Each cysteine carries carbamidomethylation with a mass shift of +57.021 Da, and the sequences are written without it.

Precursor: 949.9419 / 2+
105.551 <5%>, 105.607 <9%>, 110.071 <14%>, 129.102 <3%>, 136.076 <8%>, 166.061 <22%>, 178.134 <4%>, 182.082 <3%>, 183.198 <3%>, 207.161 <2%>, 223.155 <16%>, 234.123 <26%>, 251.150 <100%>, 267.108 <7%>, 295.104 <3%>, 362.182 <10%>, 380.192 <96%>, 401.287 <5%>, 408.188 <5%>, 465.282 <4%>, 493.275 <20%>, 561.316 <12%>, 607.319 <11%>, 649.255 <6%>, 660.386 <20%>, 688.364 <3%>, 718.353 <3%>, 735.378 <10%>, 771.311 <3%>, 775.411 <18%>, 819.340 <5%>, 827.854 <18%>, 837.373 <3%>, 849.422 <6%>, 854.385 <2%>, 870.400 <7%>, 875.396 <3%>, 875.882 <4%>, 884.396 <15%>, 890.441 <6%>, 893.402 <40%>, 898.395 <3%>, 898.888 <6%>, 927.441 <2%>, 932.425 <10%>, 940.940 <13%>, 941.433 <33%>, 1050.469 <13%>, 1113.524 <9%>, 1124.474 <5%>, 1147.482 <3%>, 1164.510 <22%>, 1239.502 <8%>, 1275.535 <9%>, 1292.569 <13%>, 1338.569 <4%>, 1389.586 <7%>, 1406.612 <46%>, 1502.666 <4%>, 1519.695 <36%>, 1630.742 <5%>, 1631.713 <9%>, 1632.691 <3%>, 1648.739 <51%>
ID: LHEINQNCDDVCRIL (prob. 99%)
Mods: only the fixed ones
Elemental formula: C77H127N25O27S2
Theoretical neutral mass: 1897.8775 Da
Matched intensity: 82%
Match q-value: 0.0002
Species: Homo sapiens
Residues the ladder does not order: none
Fragment annotation: 251.150: b2+, 380.192: b3+, 1648.739: y13+, 1406.612: y11+, 893.402: y14++, 1519.695: y12+, 941.433: prec-NH3++, 1164.510: y9+, 493.275: b4+, 660.386: y5+, 827.854: b13++, 775.411: y6+, 223.155: a2+, 884.396: b14++, 110.071: immonium H, 940.940: prec-H2O++, 1292.569: y10+, 1050.469: y8+, 561.316: y4+, 607.319: b5+, 362.182: b3-H2O+, 735.378: b6+, 1631.713: y13-NH3+, 1275.535: y10-NH3+, 1239.502: b10+, 1389.586: y11-NH3+, 267.108: int(HE), 890.441: y7+, 849.422: b7+, 401.287: y3+, 819.340: b13-NH3++, 1124.474: b9+, 465.282: a4+, 1338.569: b11+, 875.882: b14-NH3++, 1502.666: y12-NH3+, 718.353: b6-NH3+, 1147.482: y9-NH3+, 875.396: b14-H2O++

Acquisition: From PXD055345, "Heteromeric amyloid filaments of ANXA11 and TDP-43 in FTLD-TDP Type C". Organism: Homo sapiens. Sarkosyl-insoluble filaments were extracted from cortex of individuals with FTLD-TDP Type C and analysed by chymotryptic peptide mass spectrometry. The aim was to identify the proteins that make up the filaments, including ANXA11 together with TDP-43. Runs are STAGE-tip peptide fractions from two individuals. The sample: material: prefrontal cortex, sarkosyl-insoluble filament extract; clinical group: FTLD-TDP type C; extract: sarkosyl-insoluble, chymotrypsin digest; fraction: 2. The proteins were cleaved with chymotrypsin. Instrument: Q Exactive Plus, HCD.